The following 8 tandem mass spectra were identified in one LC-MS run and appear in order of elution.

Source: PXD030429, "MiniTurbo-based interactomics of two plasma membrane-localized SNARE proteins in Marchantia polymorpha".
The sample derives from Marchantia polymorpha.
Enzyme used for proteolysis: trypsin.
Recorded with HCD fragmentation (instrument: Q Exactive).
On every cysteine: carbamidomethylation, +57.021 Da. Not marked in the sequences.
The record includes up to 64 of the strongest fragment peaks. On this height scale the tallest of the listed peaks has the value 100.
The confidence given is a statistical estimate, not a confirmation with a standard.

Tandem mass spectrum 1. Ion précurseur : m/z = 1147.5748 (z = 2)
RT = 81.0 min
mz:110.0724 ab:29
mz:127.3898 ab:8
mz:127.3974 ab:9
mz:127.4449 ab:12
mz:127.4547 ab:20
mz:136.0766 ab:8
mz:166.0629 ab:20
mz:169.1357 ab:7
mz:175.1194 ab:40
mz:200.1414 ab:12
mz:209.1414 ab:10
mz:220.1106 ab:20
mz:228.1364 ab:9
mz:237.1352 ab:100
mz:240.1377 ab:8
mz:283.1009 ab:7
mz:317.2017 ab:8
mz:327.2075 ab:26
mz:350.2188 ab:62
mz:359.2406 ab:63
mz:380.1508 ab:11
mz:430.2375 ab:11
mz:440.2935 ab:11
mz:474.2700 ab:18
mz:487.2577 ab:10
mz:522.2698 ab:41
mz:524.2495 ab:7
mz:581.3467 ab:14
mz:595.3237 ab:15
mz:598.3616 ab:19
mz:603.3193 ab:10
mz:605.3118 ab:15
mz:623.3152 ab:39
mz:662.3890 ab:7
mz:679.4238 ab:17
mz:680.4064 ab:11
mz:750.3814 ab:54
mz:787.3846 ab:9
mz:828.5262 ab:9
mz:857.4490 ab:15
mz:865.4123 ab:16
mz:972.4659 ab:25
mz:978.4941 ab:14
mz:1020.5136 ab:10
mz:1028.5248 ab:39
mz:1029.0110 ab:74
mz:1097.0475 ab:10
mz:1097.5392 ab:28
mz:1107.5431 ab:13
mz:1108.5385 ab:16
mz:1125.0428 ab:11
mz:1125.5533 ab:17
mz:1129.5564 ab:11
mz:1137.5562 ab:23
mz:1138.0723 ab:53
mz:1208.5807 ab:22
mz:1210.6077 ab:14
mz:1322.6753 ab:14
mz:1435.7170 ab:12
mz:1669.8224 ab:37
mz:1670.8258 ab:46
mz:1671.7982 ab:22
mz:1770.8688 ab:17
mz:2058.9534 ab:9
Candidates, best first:
* VHLGDTPHNLTELDFEDLAR selected as M+2 - 99%
Calculated monoisotopic mass: 2291.1182 Da; Intensity explained: 59%; Organism: Marchantia polymorpha; Order not shown by the fragments: G4-D5, P7-H8, N9-L10, L18-A19
Annotation: 110.0724 -> H immonium | 175.1194 -> y1 | 200.1414 -> NL-CO internal | 209.1414 -> a2 | 228.1364 -> NL internal | 237.1352 -> b2 | 350.2188 -> b3 | 359.2406 -> y3 | 474.2700 -> y4 | 522.2698 -> b5 | 595.3237 -> a6 | 603.3193 -> y5 | 605.3118 -> b6-H2O | 623.3152 -> b6 | 750.3814 -> y6 | 865.4123 -> y7 | 978.4941 -> y8 | 1097.0475 -> y19(2+) | 1107.5431 -> y9 | 1108.5385 -> y9 M+1 | 1137.5562 -> parent-H2O(2+) | 1138.0723 -> parent-NH3(2+) | 1208.5807 -> y10 | 1435.7170 -> y12 | 1669.8224 -> y14 | 1670.8258 -> y14 M+1 | 1671.7982 -> b15-H2O | 1770.8688 -> y15

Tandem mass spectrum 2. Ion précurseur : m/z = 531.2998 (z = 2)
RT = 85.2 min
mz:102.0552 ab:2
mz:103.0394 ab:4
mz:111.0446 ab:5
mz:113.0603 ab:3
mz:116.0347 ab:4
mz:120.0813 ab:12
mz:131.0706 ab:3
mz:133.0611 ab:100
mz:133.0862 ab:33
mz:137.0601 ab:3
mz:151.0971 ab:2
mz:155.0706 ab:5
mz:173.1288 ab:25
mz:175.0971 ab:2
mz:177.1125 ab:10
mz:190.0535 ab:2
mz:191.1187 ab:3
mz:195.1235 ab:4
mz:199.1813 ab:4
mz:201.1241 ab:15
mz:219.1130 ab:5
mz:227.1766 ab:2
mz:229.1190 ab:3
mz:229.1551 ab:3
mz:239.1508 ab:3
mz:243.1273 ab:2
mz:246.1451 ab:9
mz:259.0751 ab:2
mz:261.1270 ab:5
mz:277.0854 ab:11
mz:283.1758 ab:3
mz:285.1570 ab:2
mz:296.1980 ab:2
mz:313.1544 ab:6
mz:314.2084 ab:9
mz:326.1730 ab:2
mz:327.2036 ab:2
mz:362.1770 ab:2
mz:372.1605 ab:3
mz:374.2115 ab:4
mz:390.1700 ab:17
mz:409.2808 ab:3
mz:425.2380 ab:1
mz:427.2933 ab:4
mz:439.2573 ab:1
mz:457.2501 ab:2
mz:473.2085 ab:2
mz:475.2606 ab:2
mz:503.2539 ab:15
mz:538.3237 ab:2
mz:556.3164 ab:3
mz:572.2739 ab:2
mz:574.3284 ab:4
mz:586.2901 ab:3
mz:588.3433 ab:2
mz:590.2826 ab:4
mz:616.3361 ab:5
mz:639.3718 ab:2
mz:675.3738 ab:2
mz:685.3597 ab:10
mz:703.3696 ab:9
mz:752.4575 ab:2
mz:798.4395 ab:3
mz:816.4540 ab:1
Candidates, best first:
* TVLIM(ox)ELIN - 99%
Calculated monoisotopic mass: 1060.5838 Da; Precursor error: +1.1 ppm; Intensity explained: 66%; Organism: Marchantia polymorpha; Termini: one end was not made by the enzyme; Order not shown by the fragments: T1-V2
Annotation: 102.0552 -> E immonium | 116.0347 -> y1-NH3 | 133.0611 -> y1 | 173.1288 -> a2 | 199.1813 -> LI-CO internal | 201.1241 -> b2 | 227.1766 -> LI internal | 229.1190 -> y2-NH3 | 246.1451 -> y2 | 259.0751 -> M(ox)E-H2O internal | 261.1270 -> IM(ox) internal | 277.0854 -> M(ox)E internal | 296.1980 -> b3-H2O | 314.2084 -> b3 | 372.1605 -> IM(ox)E-H2O internal | 374.2115 -> LIM(ox) internal | 390.1700 -> IM(ox)E internal | 409.2808 -> b4-H2O | 427.2933 -> b4 | 503.2539 -> LIM(ox)E internal | 556.3164 -> b5-H2O | 574.3284 -> b5 | 639.3718 -> b6-CH4SO | 675.3738 -> a6 | 685.3597 -> b6-H2O | 703.3696 -> b6 | 752.4575 -> b7-CH4SO | 798.4395 -> b7-H2O | 816.4540 -> b7

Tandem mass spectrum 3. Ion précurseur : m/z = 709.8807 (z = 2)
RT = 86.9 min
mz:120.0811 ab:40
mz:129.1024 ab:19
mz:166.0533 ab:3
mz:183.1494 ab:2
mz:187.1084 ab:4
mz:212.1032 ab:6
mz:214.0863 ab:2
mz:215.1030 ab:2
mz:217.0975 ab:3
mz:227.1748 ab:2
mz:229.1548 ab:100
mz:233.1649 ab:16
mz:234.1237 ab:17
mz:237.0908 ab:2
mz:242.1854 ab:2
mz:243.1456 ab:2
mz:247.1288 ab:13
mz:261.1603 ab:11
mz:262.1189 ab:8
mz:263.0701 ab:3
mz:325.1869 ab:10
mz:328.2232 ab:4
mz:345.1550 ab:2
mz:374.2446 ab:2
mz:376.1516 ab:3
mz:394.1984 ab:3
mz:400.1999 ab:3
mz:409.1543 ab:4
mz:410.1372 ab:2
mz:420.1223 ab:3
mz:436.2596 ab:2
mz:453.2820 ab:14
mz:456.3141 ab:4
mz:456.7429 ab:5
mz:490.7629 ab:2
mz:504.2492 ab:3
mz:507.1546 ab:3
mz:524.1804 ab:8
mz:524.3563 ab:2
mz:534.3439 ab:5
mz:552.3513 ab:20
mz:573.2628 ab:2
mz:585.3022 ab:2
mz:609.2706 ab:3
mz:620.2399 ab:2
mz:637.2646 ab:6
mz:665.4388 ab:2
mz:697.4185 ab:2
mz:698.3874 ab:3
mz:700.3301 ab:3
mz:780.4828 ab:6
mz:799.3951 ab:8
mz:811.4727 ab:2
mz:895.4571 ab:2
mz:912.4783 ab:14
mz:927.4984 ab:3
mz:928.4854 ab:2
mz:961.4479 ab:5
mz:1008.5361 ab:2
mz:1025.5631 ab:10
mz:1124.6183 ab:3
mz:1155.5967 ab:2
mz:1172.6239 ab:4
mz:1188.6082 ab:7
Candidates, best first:
* DVNKQDVLLFID - 99%
Calculated monoisotopic mass: 1417.7453 Da; Precursor error: +1.1 ppm; Intensity explained: 26%; Organism: Marchantia polymorpha; Termini: one end was not made by the enzyme; Order not shown by the fragments: D1-V2, N3-Q5, I11-D12
Annotation: 120.0811 -> F immonium | 187.1084 -> a2 | 215.1030 -> b2 | 247.1288 -> y2 | 374.2446 -> LLF internal | 394.1984 -> y3 | 400.1999 -> b7(2+) | 456.7429 -> b8(2+) | 585.3022 -> b5 | 700.3301 -> b6 | 799.3951 -> b7 | 895.4571 -> b8-NH3 | 912.4783 -> b8 | 1008.5361 -> b9-NH3 | 1025.5631 -> b9 | 1155.5967 -> b10-NH3 | 1172.6239 -> b10

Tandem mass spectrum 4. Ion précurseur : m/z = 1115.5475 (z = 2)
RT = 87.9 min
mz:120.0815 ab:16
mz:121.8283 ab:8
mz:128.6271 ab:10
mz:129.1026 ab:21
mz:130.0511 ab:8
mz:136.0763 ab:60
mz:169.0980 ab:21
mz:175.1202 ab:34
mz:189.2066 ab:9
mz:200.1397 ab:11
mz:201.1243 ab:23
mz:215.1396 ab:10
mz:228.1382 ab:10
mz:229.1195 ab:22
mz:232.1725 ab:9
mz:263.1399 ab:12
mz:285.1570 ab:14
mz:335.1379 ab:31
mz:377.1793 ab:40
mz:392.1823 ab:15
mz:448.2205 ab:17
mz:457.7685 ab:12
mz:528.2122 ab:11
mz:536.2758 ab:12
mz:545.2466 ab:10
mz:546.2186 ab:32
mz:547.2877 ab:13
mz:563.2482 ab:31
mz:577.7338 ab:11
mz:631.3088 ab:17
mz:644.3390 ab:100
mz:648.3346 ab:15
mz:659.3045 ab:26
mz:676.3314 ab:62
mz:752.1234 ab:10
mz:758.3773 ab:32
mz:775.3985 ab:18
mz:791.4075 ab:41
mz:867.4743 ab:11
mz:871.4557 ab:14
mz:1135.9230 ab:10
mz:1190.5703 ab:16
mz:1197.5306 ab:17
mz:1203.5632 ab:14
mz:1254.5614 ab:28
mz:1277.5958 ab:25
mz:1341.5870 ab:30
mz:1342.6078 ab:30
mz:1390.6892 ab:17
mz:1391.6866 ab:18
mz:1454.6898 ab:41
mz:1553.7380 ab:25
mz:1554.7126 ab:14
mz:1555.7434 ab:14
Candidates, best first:
* DLYGNIVLSGGTTM(ox)FPGISDR selected as M+1 - 99%
Calculated monoisotopic mass: 2228.0783 Da; Intensity explained: 62%; Organism: Marchantia polymorpha; Order not shown by the fragments: D1-L2, G4-N5, L8-S9, G10-M14, G17-I18, S19-D20
Annotation: 120.0815 -> F immonium | 136.0763 -> Y immonium | 175.1202 -> y1 | 201.1243 -> a2 | 229.1195 -> b2 | 285.1570 -> GNI internal | 335.1379 -> YGN internal | 377.1793 -> y3 | 392.1823 -> b3 | 448.2205 -> LYGN internal | 546.2186 -> b5-NH3 | 547.2877 -> y5 | 563.2482 -> b5 | 644.3390 -> y6 | 648.3346 -> a6 | 659.3045 -> b6-NH3 | 676.3314 -> b6 | 758.3773 -> b7-NH3 | 775.3985 -> b7 | 791.4075 -> y7 | 871.4557 -> b8-NH3 | 1254.5614 -> y12 | 1454.6898 -> y14

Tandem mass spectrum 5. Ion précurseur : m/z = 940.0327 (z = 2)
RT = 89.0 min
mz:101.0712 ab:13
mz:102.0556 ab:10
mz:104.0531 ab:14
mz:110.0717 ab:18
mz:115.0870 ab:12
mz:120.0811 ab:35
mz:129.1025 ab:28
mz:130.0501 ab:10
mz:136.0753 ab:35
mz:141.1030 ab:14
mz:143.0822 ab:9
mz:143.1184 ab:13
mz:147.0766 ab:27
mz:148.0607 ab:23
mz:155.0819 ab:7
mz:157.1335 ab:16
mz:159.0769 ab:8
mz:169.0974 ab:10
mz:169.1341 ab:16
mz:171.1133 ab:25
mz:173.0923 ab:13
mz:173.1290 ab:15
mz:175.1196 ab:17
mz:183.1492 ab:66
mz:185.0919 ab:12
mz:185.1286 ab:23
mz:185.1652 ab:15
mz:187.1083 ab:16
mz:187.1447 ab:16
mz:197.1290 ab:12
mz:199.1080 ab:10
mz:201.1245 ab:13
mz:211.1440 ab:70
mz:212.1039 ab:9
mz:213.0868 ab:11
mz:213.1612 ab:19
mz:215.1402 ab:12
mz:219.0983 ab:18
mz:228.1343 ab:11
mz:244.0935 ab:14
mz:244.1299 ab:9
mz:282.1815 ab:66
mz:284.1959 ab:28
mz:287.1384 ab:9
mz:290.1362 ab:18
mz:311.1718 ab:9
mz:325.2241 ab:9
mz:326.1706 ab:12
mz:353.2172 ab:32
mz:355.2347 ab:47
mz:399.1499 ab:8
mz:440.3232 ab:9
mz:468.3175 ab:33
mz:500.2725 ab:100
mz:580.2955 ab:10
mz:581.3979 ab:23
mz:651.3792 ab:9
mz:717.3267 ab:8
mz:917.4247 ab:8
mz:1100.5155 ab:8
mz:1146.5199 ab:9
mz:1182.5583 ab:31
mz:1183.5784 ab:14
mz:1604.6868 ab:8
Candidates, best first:
* AIVAIISNPVNSTVPIAAE - 99%
Calculated monoisotopic mass: 1878.0462 Da; Precursor error: +2.5 ppm; Intensity explained: 37%; Organism: Marchantia polymorpha; Termini: one end was not made by the enzyme; Order not shown by the fragments: A1-I2, S7-V14, P15-I16
Annotation: 102.0556 -> E immonium | 130.0501 -> y1-H2O | 148.0607 -> y1 | 157.1335 -> a2 | 185.1286 -> b2 | 219.0983 -> y2 | 282.1815 -> PIA internal | 284.1959 -> b3 | 290.1362 -> y3 | 311.1718 -> NPV internal | 353.2172 -> PIAA internal | 355.2347 -> b4 | 440.3232 -> a5 | 468.3175 -> b5 | 500.2725 -> y5 | 581.3979 -> b6

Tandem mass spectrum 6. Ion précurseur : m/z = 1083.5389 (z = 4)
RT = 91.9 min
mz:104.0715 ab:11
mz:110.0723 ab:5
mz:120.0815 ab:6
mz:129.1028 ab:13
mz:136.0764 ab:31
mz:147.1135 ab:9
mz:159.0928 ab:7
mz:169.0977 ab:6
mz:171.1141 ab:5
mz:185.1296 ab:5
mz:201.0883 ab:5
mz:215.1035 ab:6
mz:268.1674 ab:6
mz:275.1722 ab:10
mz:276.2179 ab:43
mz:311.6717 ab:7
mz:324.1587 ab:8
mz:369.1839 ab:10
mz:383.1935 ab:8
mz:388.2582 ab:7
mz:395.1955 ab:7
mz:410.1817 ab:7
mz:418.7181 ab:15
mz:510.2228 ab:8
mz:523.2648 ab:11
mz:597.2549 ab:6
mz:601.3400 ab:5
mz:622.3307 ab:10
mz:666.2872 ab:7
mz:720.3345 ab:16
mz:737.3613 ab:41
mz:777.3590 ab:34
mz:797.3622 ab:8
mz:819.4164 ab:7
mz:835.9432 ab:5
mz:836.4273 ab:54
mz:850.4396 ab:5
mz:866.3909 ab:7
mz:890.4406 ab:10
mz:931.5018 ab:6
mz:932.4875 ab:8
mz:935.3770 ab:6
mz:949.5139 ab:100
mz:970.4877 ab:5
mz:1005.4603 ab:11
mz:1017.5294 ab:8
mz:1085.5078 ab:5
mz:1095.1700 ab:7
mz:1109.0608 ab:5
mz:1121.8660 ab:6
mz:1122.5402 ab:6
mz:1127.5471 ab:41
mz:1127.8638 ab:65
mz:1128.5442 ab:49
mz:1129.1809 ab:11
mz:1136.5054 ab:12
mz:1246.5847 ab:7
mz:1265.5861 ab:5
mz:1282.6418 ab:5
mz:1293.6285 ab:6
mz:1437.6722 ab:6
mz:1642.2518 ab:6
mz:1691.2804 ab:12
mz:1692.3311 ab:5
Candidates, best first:
* HSNALVDVLPPEADSSISLLTQSEKPDVSYMDIGGCDIQK selected as M+2 - 90%
Calculated monoisotopic mass: 4328.0828 Da; Intensity explained: 61%; Organism: Marchantia polymorpha; Order not shown by the fragments: H1-A4, P11-T21, Q22-Y30, G35-D37
Annotation: 110.0723 -> H immonium | 129.1028 -> y1-H2O | 136.0764 -> Y immonium | 147.1135 -> y1 | 171.1141 -> IG internal | 185.1296 -> AL internal | 201.0883 -> EA internal | 215.1035 -> VD internal | 275.1722 -> y2 | 311.6717 -> b6(2+) | 324.1587 -> PPE internal | 369.1839 -> b7(2+) | 388.2582 -> y3 | 395.1955 -> PPEA internal | 410.1817 -> b4 | 418.7181 -> b8(2+) | 510.2228 -> PPEAD internal | 523.2648 -> b5 | 597.2549 -> PPEADS internal | 622.3307 -> b6 | 720.3345 -> y6 | 737.3613 -> b7 | 777.3590 -> y7 | 836.4273 -> b8 | 890.4406 -> y8 | 931.5018 -> b9-H2O | 932.4875 -> b9-NH3 | 949.5139 -> b9 | 1005.4603 -> y9 | 1085.5078 -> y19(2+) | 1095.1700 -> y30(3+) | 1127.5471 -> y31(3+) | 1136.5054 -> y10 | 1642.2518 -> y30(2+)

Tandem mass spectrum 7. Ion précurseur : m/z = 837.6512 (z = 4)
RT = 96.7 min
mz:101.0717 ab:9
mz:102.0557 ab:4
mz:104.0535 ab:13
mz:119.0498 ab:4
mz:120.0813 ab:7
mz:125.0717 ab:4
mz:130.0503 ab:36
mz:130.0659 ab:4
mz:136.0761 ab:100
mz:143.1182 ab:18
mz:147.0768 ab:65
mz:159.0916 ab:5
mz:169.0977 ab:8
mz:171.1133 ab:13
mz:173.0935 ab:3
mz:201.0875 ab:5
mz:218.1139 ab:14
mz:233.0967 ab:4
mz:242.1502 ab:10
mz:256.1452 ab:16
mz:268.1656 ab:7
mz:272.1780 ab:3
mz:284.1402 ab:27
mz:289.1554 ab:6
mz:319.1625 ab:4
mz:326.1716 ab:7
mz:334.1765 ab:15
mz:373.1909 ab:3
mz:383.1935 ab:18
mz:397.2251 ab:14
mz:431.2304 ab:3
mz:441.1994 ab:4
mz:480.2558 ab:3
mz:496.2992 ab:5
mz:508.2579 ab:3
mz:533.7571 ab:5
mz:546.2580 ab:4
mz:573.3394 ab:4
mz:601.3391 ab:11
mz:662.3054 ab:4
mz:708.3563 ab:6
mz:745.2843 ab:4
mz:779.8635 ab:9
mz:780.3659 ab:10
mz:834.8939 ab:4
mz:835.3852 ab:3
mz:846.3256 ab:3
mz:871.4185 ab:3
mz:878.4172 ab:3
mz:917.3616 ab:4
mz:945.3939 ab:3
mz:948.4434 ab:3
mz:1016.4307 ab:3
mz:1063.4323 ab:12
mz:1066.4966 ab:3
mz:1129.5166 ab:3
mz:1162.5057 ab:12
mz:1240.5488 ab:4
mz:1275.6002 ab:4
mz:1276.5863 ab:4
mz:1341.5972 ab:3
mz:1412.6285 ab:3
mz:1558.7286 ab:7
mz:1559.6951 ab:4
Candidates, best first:
* GIYPAVDPLDSTSTMLQPWIVGEEHYETAQ - 90%
Calculated monoisotopic mass: 3346.5704 Da; Precursor error: +1.6 ppm; Intensity explained: 82%; Organism: Marchantia polymorpha; Termini: one end was not made by the enzyme; Order not shown by the fragments: G1-I2, A5-V6, D7-Q17, P18-W19, G22-E27
Annotation: 101.0717 -> Q immonium | 102.0557 -> E immonium | 104.0535 -> M immonium | 130.0503 -> y1-NH3 | 136.0761 -> Y immonium | 143.1182 -> a2 | 147.0768 -> y1 | 159.0916 -> W immonium | 169.0977 -> PA internal | 171.1133 -> b2 | 173.0935 -> TA internal | 201.0875 -> y2-NH3 | 218.1139 -> y2 | 233.0967 -> TM internal | 242.1502 -> LQ internal | 256.1452 -> PW-CO internal | 268.1656 -> PAV internal | 284.1402 -> PW internal | 319.1625 -> y3 | 326.1716 -> DPL internal | 334.1765 -> b3 | 373.1909 -> MLQ internal | 383.1935 -> PAVD internal | 397.2251 -> PWI internal | 431.2304 -> b4 | 441.1994 -> DPLD internal | 573.3394 -> a6 | 601.3391 -> b6 | 779.8635 -> y13(2+) | 780.3659 -> y13(2+) M+1 | 834.8939 -> y14-H2O(2+) | 835.3852 -> y14-NH3(2+) | 1063.4323 -> y9 | 1162.5057 -> y10 | 1275.6002 -> y11 | 1558.7286 -> y13

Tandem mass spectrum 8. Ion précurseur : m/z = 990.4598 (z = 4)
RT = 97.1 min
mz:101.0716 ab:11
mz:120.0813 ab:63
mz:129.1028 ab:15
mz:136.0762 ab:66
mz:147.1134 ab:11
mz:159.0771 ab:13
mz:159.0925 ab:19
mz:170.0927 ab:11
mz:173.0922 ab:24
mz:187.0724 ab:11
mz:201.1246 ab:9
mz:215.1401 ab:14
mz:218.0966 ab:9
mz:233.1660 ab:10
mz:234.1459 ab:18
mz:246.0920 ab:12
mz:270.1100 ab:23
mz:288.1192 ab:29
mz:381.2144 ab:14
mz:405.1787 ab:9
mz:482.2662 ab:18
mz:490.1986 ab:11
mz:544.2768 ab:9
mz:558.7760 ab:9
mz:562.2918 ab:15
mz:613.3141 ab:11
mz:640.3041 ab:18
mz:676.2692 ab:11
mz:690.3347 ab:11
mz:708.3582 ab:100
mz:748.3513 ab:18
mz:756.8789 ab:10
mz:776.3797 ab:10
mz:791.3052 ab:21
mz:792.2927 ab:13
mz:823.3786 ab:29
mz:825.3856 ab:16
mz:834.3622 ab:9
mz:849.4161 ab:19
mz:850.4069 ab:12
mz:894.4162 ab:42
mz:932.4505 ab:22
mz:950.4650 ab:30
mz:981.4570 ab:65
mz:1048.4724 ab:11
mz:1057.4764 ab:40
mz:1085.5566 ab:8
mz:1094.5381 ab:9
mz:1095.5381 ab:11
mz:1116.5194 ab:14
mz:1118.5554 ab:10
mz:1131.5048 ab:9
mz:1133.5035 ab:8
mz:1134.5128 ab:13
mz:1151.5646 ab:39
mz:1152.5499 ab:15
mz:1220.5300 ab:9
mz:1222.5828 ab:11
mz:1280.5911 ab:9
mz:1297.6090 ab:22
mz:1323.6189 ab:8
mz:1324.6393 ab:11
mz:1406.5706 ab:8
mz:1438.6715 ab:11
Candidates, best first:
* FLGPFSEATPSYLTGEFPGDYGWDTAGLSADPETFSK selected as M+1 - 99%
Calculated monoisotopic mass: 3956.7945 Da; Intensity explained: 71%; Organism: Marchantia polymorpha; Order not shown by the fragments: F1-A8, P10-Y12, L13-F17, P18-W23, D24-T25, P32-E33
Annotation: 120.0813 -> F immonium | 129.1028 -> y1-H2O | 136.0762 -> Y immonium | 147.1134 -> y1 | 159.0771 -> TG internal | 159.0925 -> W immonium | 173.0922 -> AT internal | 187.0724 -> GE internal | 201.1246 -> LS internal | 215.1401 -> LT internal | 233.1660 -> a2 | 234.1459 -> y2 | 270.1100 -> PGD internal | 288.1192 -> SEA internal | 381.2144 -> y3 | 482.2662 -> y4 | 562.2918 -> PSYLT internal | 676.2692 -> PGDYGW internal | 708.3582 -> y6 | 823.3786 -> y7 | 849.4161 -> b8 | 894.4162 -> y8 | 932.4505 -> b9-H2O | 950.4650 -> b9 | 981.4570 -> y9 | 1048.4724 -> y20-H2O(2+) | 1057.4764 -> y20(2+) | 1094.5381 -> y10 | 1095.5381 -> y10 M+1 | 1151.5646 -> y11 | 1222.5828 -> y12 | 1297.6090 -> b12 | 1438.6715 -> y14